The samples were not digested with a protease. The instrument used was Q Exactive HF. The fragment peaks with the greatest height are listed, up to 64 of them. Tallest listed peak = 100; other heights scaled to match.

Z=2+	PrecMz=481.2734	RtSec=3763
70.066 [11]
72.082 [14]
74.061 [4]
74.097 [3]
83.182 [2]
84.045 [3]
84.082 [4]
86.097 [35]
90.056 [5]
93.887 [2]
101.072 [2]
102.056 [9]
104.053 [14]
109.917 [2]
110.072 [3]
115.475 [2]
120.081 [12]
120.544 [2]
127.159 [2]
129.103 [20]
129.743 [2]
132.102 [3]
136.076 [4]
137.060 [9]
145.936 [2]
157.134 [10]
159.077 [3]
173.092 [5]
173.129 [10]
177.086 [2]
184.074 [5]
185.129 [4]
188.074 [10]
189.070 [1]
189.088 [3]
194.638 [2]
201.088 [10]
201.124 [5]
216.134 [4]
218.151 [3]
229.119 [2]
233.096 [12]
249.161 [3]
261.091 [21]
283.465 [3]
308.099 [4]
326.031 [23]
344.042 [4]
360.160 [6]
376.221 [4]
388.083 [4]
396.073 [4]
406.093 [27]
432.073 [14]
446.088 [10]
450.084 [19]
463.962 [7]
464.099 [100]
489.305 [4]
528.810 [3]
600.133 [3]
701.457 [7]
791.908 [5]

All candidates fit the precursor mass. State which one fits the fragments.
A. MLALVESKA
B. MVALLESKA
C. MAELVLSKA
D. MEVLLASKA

D; MEVLLASKA. Totals of matched b and y ions: 2 for A, 2 for B, 2 for C and 7 for D.

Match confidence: confident
Fragment matches:
* 72.082 = imm. V
* 84.045 = imm. E-H2O
* 84.082 = imm. K-NH3
* 86.097 = imm. L/I
* 90.056 = y1
* 102.056 = imm. E
* 104.053 = imm. M
* 201.124 = y2-NH3
* 218.151 = y2
* 233.096 = a2
* 261.091 = b2
* 360.160 = b3
* 376.221 = y4
* 489.305 = y5
* 701.457 = y7